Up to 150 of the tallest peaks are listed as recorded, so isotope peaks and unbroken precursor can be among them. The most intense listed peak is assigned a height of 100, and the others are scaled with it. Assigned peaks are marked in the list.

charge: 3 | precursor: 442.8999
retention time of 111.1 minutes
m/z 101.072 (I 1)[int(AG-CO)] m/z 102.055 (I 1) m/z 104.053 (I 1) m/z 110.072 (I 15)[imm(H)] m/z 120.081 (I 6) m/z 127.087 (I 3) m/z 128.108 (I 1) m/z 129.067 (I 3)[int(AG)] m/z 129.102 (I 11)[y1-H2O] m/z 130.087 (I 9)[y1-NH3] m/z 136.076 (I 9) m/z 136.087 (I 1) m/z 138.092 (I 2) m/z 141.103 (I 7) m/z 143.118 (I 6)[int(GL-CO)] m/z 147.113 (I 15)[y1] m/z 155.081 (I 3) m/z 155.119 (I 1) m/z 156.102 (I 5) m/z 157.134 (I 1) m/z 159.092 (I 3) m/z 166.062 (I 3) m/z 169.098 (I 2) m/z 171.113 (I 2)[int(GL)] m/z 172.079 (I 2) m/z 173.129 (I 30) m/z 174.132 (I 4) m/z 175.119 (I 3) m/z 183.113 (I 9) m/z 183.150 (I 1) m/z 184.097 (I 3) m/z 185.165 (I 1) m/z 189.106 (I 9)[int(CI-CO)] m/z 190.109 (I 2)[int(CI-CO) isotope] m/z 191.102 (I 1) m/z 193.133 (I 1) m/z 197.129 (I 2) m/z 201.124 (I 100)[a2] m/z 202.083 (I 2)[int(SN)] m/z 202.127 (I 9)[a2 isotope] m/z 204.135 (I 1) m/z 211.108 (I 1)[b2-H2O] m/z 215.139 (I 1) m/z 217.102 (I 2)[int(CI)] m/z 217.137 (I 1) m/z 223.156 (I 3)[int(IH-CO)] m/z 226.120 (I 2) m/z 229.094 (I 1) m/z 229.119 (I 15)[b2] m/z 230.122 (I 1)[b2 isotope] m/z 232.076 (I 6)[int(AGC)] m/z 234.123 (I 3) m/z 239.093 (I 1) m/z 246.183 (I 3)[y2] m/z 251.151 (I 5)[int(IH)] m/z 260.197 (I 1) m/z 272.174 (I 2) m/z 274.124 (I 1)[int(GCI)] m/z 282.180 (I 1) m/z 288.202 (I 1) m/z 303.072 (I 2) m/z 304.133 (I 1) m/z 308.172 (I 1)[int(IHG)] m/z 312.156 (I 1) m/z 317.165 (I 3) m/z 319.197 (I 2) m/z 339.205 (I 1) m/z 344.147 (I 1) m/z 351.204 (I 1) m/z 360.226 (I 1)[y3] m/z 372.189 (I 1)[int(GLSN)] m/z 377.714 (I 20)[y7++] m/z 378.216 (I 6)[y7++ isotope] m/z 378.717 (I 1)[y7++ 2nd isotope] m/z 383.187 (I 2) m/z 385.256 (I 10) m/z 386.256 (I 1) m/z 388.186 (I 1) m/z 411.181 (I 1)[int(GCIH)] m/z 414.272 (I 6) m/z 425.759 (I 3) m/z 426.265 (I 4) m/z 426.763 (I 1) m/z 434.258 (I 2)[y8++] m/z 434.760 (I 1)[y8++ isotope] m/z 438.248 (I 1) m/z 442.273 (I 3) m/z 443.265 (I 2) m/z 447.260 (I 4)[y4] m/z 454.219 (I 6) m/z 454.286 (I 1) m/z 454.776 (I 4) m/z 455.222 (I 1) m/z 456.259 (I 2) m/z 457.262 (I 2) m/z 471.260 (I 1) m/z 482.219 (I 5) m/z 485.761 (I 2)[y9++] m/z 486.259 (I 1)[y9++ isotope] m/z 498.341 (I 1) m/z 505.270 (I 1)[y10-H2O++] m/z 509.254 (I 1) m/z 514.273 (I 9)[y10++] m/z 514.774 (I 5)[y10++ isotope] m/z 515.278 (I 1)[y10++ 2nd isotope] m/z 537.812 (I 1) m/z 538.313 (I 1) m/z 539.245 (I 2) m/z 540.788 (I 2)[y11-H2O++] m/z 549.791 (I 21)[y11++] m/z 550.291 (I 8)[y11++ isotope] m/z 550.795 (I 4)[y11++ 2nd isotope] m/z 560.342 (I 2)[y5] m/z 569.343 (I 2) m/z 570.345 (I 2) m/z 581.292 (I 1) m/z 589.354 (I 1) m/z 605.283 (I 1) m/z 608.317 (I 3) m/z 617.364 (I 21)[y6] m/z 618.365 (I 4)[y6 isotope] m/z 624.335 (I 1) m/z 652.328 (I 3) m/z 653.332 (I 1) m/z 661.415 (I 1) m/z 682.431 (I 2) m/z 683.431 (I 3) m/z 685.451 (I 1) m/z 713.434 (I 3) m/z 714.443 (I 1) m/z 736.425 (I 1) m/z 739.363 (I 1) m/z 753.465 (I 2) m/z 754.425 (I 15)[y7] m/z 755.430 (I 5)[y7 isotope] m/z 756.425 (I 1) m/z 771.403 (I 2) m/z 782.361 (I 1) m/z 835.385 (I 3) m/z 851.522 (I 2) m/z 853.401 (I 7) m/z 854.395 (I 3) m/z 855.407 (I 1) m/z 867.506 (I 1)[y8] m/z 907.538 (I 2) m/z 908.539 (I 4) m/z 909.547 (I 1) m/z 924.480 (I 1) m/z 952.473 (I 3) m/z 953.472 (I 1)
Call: DLAGCIHGLSNVK (confident, 99%)
Precursor error: +1.3 ppm
Explained intensity: 58%
Taxon: Homo sapiens
Observed mass: 1325.678 Da
Order not fixed by the main ion series: D1-L2

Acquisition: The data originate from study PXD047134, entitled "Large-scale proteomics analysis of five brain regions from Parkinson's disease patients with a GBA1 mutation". Source species: Homo sapiens. Non-targeted proteomics of post-mortem brain tissue from Parkinson's disease patients with a GBA1 mutation, idiopathic Parkinson's disease patients and matched controls. The study asks how protein levels and pathways differ between these groups across five brain regions. Recorded for this sample: material: brain tissue; clinical group: idiopathic Parkinson's disease. The protease used was trypsin. Instrument: Q Exactive HF, HCD.